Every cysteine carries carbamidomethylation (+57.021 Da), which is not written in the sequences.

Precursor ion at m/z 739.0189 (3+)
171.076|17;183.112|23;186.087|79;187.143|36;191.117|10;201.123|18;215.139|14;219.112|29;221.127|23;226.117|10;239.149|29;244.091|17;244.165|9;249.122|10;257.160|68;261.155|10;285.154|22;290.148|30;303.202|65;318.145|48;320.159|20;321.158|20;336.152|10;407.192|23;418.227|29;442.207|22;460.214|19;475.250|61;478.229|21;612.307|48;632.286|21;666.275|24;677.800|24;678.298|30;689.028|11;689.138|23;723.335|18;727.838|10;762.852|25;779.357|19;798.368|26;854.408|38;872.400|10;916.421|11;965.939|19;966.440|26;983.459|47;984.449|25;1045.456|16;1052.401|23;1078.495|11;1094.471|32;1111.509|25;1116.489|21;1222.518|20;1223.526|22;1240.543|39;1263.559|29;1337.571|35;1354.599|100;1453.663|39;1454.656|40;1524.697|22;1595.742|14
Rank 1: GAGVSTFAAVNEQENQHGN[+0.9840]GVK
Estimated probability: 99%
Also possible: none
Molecular formula: C92H143N29O35; Precursor error: +2.1 ppm; Cleavages seen: 14 of 21; Protein: Uncharacterized protein (MEDL_52013, A0A8S3U1C7); Organism: Mytilus edulis; Order taken from the database: G1-G3, S5-F7, N15-Q16, G20-K22
Peak labels: 303.202 is y3, 418.227 is y4, 475.250 is y5, 612.307 is y6, 854.408 is y8, 983.459 is y9, 1111.509 is y10, 1240.543 is y11, 1354.599 is y12, 677.800 is y12²⁺, 1453.663 is y13, 1524.697 is y14, 762.852 is y14²⁺, 1595.742 is y15, 798.368 is y15²⁺, 965.939 is y18²⁺, 186.087 is b3, 285.154 is b4, 723.335 is y7-NH3, 1223.526 is y11-NH3, 1337.571 is y12-NH3, 257.160 is a4, 191.117 is FA-CO internal, 219.112 is FA internal, 221.127 is TF-CO internal, 244.091 is NE internal, 249.122 is TF internal, 290.148 is FAA internal, 318.145 is STF-H2O internal, 320.159 is TFA internal, 336.152 is STF internal, 407.192 is STFA internal, 678.298 is y12²⁺ iso1, 966.440 is y18²⁺ iso1, 1454.656 is y13 iso1

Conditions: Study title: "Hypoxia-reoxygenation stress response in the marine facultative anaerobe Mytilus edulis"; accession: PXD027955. The biological source of the sample is Mytilus edulis. Sample details: material: digestive gland mitochondria; extract: phosphoprotein enrichment; treatment: normoxic control. Proteins were digested with trypsin. Measured on Q Exactive.